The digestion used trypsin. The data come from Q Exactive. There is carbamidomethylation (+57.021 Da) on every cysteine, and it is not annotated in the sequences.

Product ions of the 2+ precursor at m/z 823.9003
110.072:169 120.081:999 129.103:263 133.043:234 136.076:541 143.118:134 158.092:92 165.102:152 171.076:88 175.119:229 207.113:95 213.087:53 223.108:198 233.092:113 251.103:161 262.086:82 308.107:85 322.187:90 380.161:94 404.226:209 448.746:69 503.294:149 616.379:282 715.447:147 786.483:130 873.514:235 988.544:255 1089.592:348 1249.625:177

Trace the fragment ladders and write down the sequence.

Neutral mass 1645.786 Da (precursor m/z 823.9003, 2+).

The y series goes from the C-terminus, and its starting value is water plus a proton (19.018):
y1 175.119: +156.101 = R
y3 404.226: +229.107 = a gap that could be Q + T
y4 503.294: +99.068 = V
y5 616.379: +113.085 = L/I
y6 715.447: +99.068 = V
y7 786.483: +71.036 = A
y8 873.514: +87.031 = S
y9 988.544: +115.030 = D
y10 1089.592: +101.048 = T
y11 1249.625: +160.033 = C(+57.02)
The gap from the last y ion to the whole peptide (MH+) is 397.17, which corresponds to a gap that this step does not resolve

Result: [397.17 Da]CTDSAVLV[229.107 Da]R, incomplete where a mass is shown. L = Leu or Ile.

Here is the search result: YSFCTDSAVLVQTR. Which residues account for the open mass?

The gap of 397.17 is YSF, calculated 397.164.
The gap of 229.107 is QT, calculated 229.106.
The whole peptide comes to 1645.777 Da, against 1645.786 measured.

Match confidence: 99%
Assignments:
imm(F)	120.08
imm(C(cam))	133.04
imm(Y)	136.08
y1-NH3	158.09
y1	175.12
a2	223.11
b2-H2O	233.09
b2	251.10
int. CT	262.09
int. FC	308.11
b3-H2O	380.16
y3	404.23
y4	503.29
y5	616.38
y6	715.45
y7	786.48
y8	873.51
y9	988.54
y10	1089.59
y11	1249.63